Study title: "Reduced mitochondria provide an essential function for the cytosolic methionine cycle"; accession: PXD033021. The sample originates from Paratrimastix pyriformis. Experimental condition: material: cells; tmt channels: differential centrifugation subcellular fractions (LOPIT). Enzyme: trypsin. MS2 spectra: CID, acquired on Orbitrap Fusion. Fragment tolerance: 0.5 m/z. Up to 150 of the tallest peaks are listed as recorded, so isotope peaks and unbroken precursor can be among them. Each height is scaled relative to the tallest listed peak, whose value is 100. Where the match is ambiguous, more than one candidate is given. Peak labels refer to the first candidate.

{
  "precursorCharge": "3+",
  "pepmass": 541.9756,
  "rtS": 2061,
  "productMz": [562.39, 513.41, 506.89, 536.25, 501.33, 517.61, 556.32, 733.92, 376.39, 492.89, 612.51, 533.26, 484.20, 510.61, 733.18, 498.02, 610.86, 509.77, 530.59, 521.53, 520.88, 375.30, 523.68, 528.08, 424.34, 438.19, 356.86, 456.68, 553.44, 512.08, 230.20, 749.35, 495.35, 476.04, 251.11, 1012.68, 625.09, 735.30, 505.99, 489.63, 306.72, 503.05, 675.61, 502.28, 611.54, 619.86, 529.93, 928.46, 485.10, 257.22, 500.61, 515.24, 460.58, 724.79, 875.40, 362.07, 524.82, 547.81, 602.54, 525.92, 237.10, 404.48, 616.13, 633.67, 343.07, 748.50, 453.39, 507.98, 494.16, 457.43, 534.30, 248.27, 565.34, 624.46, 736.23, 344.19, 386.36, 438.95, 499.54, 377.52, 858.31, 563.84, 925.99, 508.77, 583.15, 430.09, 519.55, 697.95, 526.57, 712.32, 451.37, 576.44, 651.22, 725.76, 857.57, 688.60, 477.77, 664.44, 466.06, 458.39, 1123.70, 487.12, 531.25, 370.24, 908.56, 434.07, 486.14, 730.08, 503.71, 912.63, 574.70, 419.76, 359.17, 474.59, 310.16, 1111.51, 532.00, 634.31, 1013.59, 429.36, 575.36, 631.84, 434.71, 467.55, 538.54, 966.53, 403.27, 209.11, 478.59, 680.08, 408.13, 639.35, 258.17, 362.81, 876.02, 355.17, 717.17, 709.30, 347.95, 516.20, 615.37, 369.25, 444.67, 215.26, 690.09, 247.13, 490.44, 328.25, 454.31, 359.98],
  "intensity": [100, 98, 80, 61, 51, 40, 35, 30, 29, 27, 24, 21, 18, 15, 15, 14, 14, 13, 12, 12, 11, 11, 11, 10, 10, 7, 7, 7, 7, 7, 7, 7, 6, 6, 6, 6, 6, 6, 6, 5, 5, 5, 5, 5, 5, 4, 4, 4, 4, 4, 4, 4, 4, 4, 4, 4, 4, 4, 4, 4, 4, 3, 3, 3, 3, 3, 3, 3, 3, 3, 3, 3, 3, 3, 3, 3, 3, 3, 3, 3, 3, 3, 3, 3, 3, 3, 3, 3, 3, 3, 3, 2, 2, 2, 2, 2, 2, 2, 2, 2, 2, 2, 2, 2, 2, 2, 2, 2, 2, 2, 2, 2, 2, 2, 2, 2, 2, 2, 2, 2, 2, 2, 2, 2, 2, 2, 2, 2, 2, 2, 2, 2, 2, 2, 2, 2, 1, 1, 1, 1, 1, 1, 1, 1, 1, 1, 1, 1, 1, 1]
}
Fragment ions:
ion	m/z
y1 +K(+229.16)	376.39
y2 +H	513.41
y3 +V	612.51
y5 +YH	912.63
y7 +PN	1123.70
y7²⁺	562.39
b1 +(+229.16)-R	386.36
b2 +D	501.33
b6	1012.68
b6²⁺	506.89
b7²⁺ +V	556.32
y8-H2O²⁺	610.86
b2-NH3	484.20
b6-H2O²⁺	498.02
y4²⁺ or y7³⁺	375.30
prec-H2O³⁺	536.25
y1 isotope	377.52
b2-NH3 isotope	485.10
b2 isotope	502.28
b6 isotope	1013.59
Peptide: (+229.16)-RDPNYHVHK(+229.16)
Est. probability: 99%
Alternatives: none
Modified residues: a TMT 6/10/11-plex tag on the N-terminus and a TMT 6/10/11-plex tag on K9
Molecular formula: C67[13C]8H116N20[15N]2O18
Calculated monoisotopic mass: 1622.9047 Da
Share of listed intensity explained: 49%
Bonds covered: 6 of 8
From protein: Neutral alpha-glucosidase AB (PAPYR_5226, A0ABQ8UL30)
Measured neutral mass: 1622.905 Da
Order not shown by the fragments: P3-N4, Y5-H6